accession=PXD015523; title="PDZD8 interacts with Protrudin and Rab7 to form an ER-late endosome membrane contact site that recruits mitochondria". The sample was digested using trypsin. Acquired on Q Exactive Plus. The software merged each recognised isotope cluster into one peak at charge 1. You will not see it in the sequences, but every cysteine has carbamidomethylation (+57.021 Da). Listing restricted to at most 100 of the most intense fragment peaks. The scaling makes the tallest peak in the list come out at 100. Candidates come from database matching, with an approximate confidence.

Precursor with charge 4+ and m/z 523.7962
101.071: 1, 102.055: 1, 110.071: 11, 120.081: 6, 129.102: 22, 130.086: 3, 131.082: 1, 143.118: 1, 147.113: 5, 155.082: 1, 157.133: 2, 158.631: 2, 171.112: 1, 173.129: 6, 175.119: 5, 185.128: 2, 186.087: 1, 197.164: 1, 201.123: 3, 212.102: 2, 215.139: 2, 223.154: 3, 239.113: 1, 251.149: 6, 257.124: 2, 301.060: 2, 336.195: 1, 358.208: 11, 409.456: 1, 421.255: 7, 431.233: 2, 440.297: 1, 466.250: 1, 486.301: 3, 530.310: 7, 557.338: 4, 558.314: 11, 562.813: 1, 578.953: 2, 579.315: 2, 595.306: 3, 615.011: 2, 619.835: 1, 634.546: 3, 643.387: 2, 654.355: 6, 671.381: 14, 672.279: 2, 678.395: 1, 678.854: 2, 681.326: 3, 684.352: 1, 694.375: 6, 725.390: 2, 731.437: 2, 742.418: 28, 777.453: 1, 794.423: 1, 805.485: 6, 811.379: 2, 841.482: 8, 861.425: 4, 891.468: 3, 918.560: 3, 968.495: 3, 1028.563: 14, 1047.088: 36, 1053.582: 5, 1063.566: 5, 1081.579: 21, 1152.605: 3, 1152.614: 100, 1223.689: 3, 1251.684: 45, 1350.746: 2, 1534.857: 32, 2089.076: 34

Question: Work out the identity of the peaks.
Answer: {"y1 +K": 147.113, "y2²⁺ +N": 131.082, "y3 +P": 358.208, "y4 +K": 486.301, "y5 +A": 557.338, "y6 +N": 671.381, "y6²⁺": 336.195, "y7 +A": 742.418, "y8 +V": 841.482, "y15": 1534.857, "b2 +HL": 251.149, "b4 +AV": 421.255, "b5 +H": 558.314, "b9": 968.495, "b10 +L": 1081.579, "b11 +A": 1152.614, "b12 +V": 1251.684, "b13 +V": 1350.746, "y1-H2O": 129.102, "y1-NH3": 130.086, "y6-NH3": 654.355, "y7-NH3": 725.390, "b10-H2O": 1063.566, "a2": 223.154, "a10": 1053.582, "a12": 1223.689, "internal AV-CO": 143.118, "internal LA-CO": 157.133, "internal AV": 171.112, "internal SL-CO": 173.129, "internal LA": 185.128, "internal AN": 186.087, "internal SL": 201.123, "internal PN": 212.102, "internal ANA": 257.124, "internal PPESLA": 595.306, "immonium E": 102.055, "immonium H": 110.071}

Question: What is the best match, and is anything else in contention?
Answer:
1. HLAVHPPESLAVVANAKPNK: 99%

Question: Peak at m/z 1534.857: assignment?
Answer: m/z 1534.857, ion y15, the last 15 residues (PPESLAVVANAKPNK), charge 1+.

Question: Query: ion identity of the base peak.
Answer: At m/z 1152.614 the ion is b11, which denotes the first 11 residues (HLAVHPPESLA), charge 1+.

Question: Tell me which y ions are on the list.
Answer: y1, y2, y3, y4, y5, y6, y7, y8 and y15.